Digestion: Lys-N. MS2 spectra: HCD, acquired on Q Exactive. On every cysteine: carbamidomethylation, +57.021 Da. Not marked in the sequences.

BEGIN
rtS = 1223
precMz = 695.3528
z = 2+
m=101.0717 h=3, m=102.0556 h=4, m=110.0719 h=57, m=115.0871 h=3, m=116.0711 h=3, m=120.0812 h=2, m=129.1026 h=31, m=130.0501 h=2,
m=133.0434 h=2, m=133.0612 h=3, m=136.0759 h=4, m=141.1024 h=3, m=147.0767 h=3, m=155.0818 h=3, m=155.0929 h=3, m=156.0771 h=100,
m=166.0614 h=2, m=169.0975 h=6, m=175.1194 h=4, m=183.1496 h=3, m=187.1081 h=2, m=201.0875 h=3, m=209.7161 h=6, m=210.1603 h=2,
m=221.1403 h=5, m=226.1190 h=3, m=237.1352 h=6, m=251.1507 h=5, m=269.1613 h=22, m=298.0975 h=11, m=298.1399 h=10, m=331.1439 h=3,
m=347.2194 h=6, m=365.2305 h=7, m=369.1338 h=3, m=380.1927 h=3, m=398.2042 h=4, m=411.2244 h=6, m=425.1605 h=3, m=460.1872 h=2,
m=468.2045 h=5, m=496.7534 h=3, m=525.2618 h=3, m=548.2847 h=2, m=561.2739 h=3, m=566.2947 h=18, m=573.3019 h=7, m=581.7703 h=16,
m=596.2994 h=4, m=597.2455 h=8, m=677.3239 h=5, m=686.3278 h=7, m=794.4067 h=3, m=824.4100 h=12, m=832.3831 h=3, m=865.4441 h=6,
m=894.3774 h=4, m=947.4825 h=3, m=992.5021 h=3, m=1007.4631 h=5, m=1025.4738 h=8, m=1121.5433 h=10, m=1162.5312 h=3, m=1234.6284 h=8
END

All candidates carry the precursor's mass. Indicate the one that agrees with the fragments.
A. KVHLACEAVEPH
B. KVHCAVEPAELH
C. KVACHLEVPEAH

The answer is KVHCAVEPAELH, option B.

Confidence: very high
Assignments: {"y1": 156.0771, "H immonium": 110.0719, "y2": 269.1613, "y5": 566.2947, "y10^2+": 581.7703, "b7": 824.4100, "int. HC": 298.0975, "int. EPA": 298.1399, "b10": 1121.5433, "b11": 1234.6284, "y9": 1025.4738, "b3": 365.2305, "int. PAEL": 411.2244, "b3-H2O": 347.2194, "int. VH": 237.1352, "y8": 865.4441, "int. PA": 169.0975, "int. VHCA": 468.2045, "y2-H2O": 251.1507, "y9-H2O": 1007.4631, "y6-H2O": 677.3239, "E immonium": 102.0556, "y3": 398.2042, "b5": 596.2994, "b9^2+": 496.7534, "int. PA-CO": 141.1024, "y7": 794.4067, "b10^2+": 561.2739, "int. HCA": 369.1338, "y3-H2O": 380.1927, "int. CAV": 331.1439, "int. AE": 201.0875, "y10": 1162.5312, "b4": 525.2618, "b9": 992.5021, "C(cam) immonium": 133.0434, "b2-H2O": 210.1603, "int. CAVE": 460.1872, "y5-H2O": 548.2847}